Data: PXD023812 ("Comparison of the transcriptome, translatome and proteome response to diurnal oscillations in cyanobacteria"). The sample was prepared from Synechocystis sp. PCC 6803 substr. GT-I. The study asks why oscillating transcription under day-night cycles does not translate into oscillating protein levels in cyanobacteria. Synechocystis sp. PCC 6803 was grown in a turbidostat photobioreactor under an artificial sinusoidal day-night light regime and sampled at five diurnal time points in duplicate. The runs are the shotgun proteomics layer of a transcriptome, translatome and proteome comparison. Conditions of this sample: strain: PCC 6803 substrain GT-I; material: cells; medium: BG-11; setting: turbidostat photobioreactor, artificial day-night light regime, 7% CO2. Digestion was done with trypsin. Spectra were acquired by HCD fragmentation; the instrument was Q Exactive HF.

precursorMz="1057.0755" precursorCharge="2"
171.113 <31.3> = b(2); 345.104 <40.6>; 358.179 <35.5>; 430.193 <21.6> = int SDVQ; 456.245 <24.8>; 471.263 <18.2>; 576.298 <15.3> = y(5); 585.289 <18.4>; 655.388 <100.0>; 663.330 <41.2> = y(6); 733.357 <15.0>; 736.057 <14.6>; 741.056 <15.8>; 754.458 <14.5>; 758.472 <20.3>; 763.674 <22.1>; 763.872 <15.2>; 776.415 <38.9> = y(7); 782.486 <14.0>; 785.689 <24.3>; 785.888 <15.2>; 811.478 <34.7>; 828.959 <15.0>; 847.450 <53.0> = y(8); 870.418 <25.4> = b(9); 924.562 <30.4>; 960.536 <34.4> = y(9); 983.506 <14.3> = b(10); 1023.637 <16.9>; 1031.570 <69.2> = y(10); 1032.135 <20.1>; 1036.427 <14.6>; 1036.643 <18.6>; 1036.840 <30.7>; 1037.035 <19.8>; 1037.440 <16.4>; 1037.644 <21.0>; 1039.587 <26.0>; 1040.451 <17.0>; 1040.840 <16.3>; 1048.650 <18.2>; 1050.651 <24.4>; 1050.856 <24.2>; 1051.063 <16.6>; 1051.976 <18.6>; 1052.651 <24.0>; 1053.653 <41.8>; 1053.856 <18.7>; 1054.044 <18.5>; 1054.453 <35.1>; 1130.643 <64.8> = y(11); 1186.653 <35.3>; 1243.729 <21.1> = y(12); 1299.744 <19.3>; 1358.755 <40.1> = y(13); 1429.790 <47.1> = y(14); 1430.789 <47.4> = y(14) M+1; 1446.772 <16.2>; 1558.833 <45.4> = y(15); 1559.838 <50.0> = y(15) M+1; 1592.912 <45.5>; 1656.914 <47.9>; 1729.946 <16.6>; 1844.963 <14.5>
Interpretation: AVVDGLEADIVALALSSDVQK
ID confidence: near certain
Modified residues: none
Calculated mass: 2112.1314 Da
Precursor mass error: +2.4 ppm
Intensity explained: 37%
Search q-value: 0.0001
Species: Synechocystis sp.
Precursor neutral mass: 2112.136 Da
Stretches of unproven order: A1-V2, V3-L6, S17-K21